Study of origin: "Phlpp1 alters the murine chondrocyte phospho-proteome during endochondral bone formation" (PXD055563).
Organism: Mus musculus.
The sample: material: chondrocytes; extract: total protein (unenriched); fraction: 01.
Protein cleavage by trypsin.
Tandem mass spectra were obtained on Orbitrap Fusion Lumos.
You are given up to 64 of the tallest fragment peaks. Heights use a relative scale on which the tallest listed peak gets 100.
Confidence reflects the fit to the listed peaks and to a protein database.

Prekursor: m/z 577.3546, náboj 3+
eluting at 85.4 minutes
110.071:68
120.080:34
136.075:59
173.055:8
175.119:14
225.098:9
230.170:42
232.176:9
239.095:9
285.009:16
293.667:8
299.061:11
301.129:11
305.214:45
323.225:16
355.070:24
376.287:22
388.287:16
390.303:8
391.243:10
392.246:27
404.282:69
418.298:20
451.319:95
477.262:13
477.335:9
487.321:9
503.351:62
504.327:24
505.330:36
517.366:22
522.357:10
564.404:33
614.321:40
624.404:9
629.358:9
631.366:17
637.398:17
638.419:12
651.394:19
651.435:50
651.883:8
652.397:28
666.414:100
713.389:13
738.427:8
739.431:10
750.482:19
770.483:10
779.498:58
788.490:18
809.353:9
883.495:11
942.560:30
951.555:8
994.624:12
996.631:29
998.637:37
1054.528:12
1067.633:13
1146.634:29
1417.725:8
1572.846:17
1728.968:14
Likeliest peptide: [TMTpro]-VVYIYHSLK[TMTpro] (confidence 99%)
Modifications: a TMTpro tag on the N-terminus and a TMTpro tag on K9
Matched intensity: 50%
Bond coverage: 8 of 8
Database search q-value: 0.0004
Source protein: Ribosomal oxygenase 2 (Riox2, Q8CD15)
Protein positions: 390-398
Species: Mus musculus
Measured neutral mass: 1729.042 Da
Residues whose order the peaks leave open: none
Fragment ions: y_1+ at 451.32; y_2+ at 564.40; y_3+ at 651.44; y_4+ at 788.49; y_5+ at 951.56; b_1+ at 404.28; b_2+ at 503.35; b_3+ at 666.41; b_4+ at 779.50; b_5+ at 942.56; y_4-H2O+ at 770.48; b_8-H2O++ at 631.37; a_1+ at 376.29; a_3+ at 638.42; internal-HS at 225.10; internal-YH at 301.13; immonium H at 110.07; immonium Y at 136.08; tag ion at 305.21